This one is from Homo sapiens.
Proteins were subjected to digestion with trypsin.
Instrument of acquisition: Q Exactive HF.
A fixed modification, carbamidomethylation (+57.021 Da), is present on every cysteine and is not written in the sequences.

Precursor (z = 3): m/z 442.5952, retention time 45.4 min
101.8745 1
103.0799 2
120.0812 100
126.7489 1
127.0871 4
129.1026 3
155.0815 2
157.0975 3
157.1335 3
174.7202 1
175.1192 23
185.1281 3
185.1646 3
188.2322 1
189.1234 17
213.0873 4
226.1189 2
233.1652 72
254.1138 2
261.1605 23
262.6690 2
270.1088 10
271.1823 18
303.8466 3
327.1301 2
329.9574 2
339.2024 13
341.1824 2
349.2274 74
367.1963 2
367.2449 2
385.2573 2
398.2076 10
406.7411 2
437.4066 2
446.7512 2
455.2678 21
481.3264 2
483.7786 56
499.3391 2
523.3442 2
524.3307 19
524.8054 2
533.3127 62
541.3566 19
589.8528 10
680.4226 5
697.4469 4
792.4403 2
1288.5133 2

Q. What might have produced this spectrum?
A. FLVGPDGVPLRR
Est. probability: 99%
Also possible: none found

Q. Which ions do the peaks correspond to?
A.
120.0812,imm. F
127.0871,internal-GP-CO
129.1026,internal-VG-CO
155.0815,internal-GP
157.0975,internal-VG
175.1192,y_1
213.0873,internal-PD
233.1652,a_2
261.1605,b_2
262.6690,y_4-NH3^2
270.1088,internal-GPD
271.1823,y_4^2
327.1301,internal-GPDG
349.2274,y_6^2
367.2449,internal-PLR
406.7411,y_7^2
446.7512,y_8-NH3^2
455.2678,y_8^2
483.7786,y_9^2
523.3442,y_4-H2O
524.3307,y_4-NH3
533.3127,y_10^2
541.3566,y_4
589.8528,y_11^2
680.4226,y_6-NH3
697.4469,y_6

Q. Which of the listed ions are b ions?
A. b2.

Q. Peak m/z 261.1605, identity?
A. The annotation at m/z 261.1605 is b_2, which stands for the first 2 residues (FL), charge 1+.

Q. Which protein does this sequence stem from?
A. Glutathione peroxidase 1 (GPX1, P07203), residues 167 to 178.

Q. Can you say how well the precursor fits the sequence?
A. Using the theoretical m/z of 442.5945, one obtains an error of +1.7 ppm.